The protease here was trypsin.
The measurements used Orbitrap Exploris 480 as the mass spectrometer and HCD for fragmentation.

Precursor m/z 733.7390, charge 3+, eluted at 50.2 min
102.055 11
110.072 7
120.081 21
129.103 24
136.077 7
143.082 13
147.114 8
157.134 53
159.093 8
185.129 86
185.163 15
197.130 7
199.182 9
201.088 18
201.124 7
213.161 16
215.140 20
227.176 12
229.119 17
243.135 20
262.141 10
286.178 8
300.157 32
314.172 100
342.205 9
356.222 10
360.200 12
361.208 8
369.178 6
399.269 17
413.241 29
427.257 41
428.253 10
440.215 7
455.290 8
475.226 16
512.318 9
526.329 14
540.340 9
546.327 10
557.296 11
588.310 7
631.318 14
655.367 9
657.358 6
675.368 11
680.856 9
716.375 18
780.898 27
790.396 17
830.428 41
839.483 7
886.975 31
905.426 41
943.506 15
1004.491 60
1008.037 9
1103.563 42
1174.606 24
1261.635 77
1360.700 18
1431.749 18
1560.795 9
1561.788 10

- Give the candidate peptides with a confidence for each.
  LAEIIVEAVSAVVDDEGKVDK - 99%

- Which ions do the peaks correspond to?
  102.06: imm E | 129.10: y1-H2O+ | 147.11: y1+ | 157.13: a2+ | 185.13: b2+ | 199.18: II-CO internal | 201.09: AE internal | 201.12: VE-CO internal | 213.16: IV internal | 215.14: EI-CO internal | 227.18: II internal | 229.12: VE internal | 243.14: EI internal | 262.14: y2+ | 286.18: a3+ | 300.16: VEA internal | 314.17: b3+ | 342.21: IVE internal | 356.22: EII internal | 361.21: y3+ | 413.24: IVEA internal | 427.26: b4+ | 455.29: EIIV internal | 540.34: b5+ | 546.33: y5+ | 631.32: y12++ | 657.36: y6-H2O+ | 675.37: y6+ | 680.86: y13++ | 716.38: y14++ | 780.90: y15++ | 790.40: y7+ | 830.43: y16++ | 839.48: b8+ | 886.98: y17++ | 905.43: y8+ | 943.51: y18++ | 1004.49: y9+ | 1008.04: y19++ | 1103.56: y10+ | 1174.61: y11+ | 1261.64: y12+ | 1360.70: y13+ | 1431.75: y14+ | 1560.80: y15+ | 1561.79: y15+ isotope

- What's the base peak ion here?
  The signal at m/z 314.172 corresponds to b3+, namely the first 3 residues (LAE), charge 1+.